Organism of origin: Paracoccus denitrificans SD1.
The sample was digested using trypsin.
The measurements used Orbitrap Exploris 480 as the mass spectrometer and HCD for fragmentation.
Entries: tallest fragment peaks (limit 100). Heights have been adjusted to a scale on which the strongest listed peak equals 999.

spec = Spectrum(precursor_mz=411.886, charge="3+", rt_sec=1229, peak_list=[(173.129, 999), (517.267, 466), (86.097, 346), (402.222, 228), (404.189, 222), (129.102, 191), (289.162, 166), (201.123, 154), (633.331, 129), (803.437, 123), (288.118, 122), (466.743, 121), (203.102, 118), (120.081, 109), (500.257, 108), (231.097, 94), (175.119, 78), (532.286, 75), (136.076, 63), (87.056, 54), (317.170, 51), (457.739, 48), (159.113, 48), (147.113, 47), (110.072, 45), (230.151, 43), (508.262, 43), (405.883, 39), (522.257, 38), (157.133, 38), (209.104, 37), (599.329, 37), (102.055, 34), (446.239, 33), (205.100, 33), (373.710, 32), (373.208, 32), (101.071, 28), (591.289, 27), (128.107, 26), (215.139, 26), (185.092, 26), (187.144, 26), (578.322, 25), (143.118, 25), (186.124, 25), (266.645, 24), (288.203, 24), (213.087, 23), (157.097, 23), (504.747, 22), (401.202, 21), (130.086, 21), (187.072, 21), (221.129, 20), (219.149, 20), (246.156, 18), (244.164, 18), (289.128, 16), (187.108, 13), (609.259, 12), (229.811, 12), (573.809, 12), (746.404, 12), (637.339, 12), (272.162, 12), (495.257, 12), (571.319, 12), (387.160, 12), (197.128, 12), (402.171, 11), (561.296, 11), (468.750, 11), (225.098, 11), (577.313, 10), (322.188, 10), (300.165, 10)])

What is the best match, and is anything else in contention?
{"SLTEGLTKN[Deamidated]GGR": 0.99}

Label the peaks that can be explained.
| m/z | ion |
|---|---|
| 86.097 | imm(L/I) |
| 102.055 | imm(E) |
| 173.129 | a2 |
| 175.119 | y1 |
| 187.072 | internal-EG |
| 187.144 | internal-LT-28 |
| 197.128 | internal-LT-18 |
| 201.123 | b2 |
| 203.102 | internal-TE-28 |
| 213.087 | internal-TE-18 |
| 215.139 | internal-LT |
| 230.151 | internal-TK |
| 231.097 | internal-TE |
| 266.645 | y5^2 |
| 272.162 | internal-GLT |
| 288.118 | internal-TEG |
| 289.162 | y3 |
| 317.170 | y6^2 |
| 373.710 | y7^2 |
| 387.160 | y4-17 |
| 401.202 | internal-LTEG |
| 402.222 | y8^2 |
| 404.189 | y4 |
| 405.883 | parent-18^3 |
| 457.739 | y9-18^2 |
| 466.743 | y9^2 |
| 508.262 | y10-18^2 |
| 517.267 | y10^2 |
| 532.286 | y5 |
| 573.809 | y11^2 |
| 633.331 | y6 |
| 803.437 | y8 |

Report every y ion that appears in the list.
y1, y3, y4, y5, y6, y7, y8, y9, y10 and y11.